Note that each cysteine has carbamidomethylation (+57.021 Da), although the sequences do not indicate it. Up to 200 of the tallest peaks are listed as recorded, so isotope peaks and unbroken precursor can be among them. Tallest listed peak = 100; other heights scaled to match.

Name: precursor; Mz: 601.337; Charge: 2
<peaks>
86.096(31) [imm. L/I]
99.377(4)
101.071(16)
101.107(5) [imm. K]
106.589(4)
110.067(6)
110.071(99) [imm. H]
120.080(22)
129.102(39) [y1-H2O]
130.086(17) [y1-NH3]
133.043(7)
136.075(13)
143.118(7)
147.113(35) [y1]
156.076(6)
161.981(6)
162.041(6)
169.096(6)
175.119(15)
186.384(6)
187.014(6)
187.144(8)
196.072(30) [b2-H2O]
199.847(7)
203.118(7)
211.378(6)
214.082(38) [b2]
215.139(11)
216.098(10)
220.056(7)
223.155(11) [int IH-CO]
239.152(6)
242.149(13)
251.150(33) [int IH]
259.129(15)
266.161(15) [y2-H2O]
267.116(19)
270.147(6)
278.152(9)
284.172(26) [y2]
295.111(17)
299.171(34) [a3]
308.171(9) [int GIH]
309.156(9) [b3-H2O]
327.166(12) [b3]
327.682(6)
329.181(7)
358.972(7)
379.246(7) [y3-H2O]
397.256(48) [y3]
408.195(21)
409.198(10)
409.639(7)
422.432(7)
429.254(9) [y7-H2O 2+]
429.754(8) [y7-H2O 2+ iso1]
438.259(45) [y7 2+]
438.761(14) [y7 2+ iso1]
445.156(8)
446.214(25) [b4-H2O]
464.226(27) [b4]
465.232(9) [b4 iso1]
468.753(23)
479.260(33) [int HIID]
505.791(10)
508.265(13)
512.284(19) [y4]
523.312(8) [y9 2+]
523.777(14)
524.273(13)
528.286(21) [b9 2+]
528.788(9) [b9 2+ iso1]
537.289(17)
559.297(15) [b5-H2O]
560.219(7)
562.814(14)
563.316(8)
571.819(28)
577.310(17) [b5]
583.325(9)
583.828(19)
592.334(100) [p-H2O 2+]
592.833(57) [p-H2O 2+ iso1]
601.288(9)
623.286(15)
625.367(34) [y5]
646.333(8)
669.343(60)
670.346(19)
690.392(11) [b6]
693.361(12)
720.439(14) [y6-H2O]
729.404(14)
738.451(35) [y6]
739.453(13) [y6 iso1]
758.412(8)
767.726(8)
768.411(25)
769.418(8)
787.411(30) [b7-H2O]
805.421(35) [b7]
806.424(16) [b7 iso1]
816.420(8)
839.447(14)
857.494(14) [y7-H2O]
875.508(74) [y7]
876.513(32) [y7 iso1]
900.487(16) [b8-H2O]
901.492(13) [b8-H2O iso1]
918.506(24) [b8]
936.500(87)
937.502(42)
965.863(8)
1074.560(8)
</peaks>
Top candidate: [Acetyl]-NGIHIIDLHK - 0.85
Modified residues: acetylation on the N-terminus; Bond coverage: 9 of 9; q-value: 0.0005; Source protein: Small ribosomal subunit protein uS2 (rpsB, A0A2G9IGJ8); Position in protein: 36-45; Taxon: Prevotella intermedia; Precursor neutral mass: 1200.659 Da

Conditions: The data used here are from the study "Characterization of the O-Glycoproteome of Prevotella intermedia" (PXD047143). The origin of the sample is Prevotella intermedia ATCC 25611 = DSM 20706. Recorded for this sample: strain: ATCC 25611. Digestion: trypsin. Source instrument: Orbitrap Fusion Lumos.